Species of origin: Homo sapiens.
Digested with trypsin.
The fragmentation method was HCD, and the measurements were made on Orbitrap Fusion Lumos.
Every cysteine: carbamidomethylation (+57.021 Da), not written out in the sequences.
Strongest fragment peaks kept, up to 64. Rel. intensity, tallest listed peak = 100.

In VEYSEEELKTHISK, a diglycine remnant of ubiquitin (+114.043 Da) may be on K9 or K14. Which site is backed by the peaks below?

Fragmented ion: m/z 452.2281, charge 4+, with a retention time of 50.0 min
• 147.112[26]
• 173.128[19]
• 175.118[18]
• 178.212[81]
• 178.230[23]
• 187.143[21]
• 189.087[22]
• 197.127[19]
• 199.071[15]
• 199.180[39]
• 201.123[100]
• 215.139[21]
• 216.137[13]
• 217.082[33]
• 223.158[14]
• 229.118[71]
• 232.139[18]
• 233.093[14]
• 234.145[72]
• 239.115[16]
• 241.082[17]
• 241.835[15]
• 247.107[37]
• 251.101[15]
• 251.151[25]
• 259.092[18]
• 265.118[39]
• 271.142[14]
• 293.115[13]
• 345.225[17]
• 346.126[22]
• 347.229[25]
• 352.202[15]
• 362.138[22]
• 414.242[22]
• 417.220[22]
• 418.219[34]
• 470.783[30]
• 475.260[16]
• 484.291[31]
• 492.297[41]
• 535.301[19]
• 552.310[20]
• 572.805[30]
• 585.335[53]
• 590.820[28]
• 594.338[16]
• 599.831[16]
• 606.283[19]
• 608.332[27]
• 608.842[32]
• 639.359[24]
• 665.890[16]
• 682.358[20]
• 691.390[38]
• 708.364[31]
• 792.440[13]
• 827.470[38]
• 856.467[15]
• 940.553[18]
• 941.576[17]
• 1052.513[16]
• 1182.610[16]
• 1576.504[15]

With the modification on K9 there is a fit to y2 at 234.145, y4 at 484.291 and y5 at 585.335; with it on K14 there is not. Localized to K9: VEYSEEELK[GG]THISK.

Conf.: 0.99
Marked peaks: 201.12 a2; 234.15 y2; 229.12 b2; 585.34 y5; 827.47 y6; 484.29 y4; 470.78 y7++; 590.82 y9-H2O++; 147.11 y1; 347.23 y3; 346.13 int SEE; 414.24 y6++; 535.30 y8++; 940.55 y7; 594.34 int LK[GG]TH; 599.83 y9++; 216.14 y2-H2O